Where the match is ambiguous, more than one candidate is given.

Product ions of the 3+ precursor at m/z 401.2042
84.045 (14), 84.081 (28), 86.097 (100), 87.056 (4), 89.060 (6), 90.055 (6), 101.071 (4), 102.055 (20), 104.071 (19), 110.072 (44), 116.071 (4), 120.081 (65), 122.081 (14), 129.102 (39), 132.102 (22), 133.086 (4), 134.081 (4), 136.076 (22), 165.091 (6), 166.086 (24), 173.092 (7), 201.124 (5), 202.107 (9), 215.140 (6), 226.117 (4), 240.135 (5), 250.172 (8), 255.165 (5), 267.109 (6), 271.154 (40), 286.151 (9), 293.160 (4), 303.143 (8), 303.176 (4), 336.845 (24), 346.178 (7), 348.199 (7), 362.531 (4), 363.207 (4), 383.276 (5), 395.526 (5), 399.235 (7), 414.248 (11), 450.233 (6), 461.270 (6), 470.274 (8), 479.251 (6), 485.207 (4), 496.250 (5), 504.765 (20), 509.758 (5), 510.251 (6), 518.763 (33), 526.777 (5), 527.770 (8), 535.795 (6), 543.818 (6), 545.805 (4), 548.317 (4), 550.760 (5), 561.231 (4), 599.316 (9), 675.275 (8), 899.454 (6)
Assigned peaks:
* 86.097 = imm L/I
* 120.081 = imm F
* 110.072 = imm H
* 518.763 = b8^2
* 84.081 = imm K-17
* 166.086 = y1
* 102.055 = imm E
* 84.045 = imm E-18
* 414.248 = b3
* 286.151 = b2
* 303.143 = y2
* 675.275 = y5
* 450.233 = b7^2
* 267.109 = internal-EH
* 899.454 = b7
* 510.251 = b8-17^2
* 509.758 = b8-18^2
* 395.526 = p-17^3
* 255.165 = b4-18^2
* 561.231 = y4
* 87.056 = imm N
Top candidate: REKLNEEHF - almost certain, 99%
Molecular formula: C52H80N16O17; Monoisotopic mass: 1200.5887 Da; Error: +1.7 ppm; Share of listed intensity explained: 51%; Protein match: Methionine synthase (MTR, Q99707); Location: 43-51; Observed mass: 1200.591 Da; Order not shown by the fragments: R1-E2

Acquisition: Sample origin: Homo sapiens. Sample conditions: strain: HMy2.C1R transfected with HLA-B*40:02; material: B lymphoblastoid cells; extract: HLA class I-bound peptides (W6/32 immunoaffinity, acid elution). Digestion: none; peptides measured without protease treatment. Mass spectrometer: Q Exactive. Fragmentation method: HCD.